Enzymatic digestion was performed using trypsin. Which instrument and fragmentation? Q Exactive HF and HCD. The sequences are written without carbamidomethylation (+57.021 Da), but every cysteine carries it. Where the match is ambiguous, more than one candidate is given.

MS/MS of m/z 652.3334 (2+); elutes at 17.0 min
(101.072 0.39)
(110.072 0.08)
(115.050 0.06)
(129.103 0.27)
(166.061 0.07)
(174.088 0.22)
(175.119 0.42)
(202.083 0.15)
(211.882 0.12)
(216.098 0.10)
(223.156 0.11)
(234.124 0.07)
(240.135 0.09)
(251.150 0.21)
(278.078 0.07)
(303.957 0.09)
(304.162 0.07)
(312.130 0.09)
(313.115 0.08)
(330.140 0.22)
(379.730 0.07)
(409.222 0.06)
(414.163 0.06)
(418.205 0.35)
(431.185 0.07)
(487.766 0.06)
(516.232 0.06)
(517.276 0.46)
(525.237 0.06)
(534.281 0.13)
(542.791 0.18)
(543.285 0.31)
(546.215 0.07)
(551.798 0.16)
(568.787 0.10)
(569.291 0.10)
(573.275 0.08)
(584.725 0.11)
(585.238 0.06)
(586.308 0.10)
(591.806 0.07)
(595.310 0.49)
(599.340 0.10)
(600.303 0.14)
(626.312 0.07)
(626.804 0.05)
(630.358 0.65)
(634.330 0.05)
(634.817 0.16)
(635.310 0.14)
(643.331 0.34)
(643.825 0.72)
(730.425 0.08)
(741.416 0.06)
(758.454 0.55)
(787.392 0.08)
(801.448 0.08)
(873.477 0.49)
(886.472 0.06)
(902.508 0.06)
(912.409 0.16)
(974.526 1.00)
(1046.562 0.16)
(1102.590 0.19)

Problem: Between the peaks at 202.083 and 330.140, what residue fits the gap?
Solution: The interval measures 128.057 and matches glutamine (Q), residue mass 128.059.

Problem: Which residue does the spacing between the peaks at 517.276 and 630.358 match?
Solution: The residue matching the gap of 113.082 is leucine or isoleucine (L/I), residue mass 113.084.

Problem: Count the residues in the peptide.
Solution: 11 residues.

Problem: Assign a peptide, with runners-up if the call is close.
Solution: NSQTDKLVNER
Chance of being right: 0.99

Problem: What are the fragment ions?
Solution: 175.12 is y1, 304.16 is y2, 418.21 is y3, 517.28 is y4, 630.36 is y5, 758.45 is y6, 379.73 is y6++, 873.48 is y7, 974.53 is y8, 487.77 is y8++, 1102.59 is y9, 551.80 is y9++, 595.31 is y10++, 202.08 is b2, 330.14 is b3, 431.19 is b4, 546.22 is b5, 787.39 is b7, 886.47 is b8, 741.42 is y6-NH3, 542.79 is y9-H2O++, 543.29 is y9-NH3++, 586.31 is y10-H2O++, 312.13 is b3-H2O, 313.12 is b3-NH3, 414.16 is b4-NH3, 174.09 is a2, 643.33 is precursor-H2O++, 643.83 is precursor-NH3++, 216.10 is internal SQ, 101.07 is Imm-Q

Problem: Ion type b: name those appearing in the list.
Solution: b2, b3, b4, b5, b7 and b8.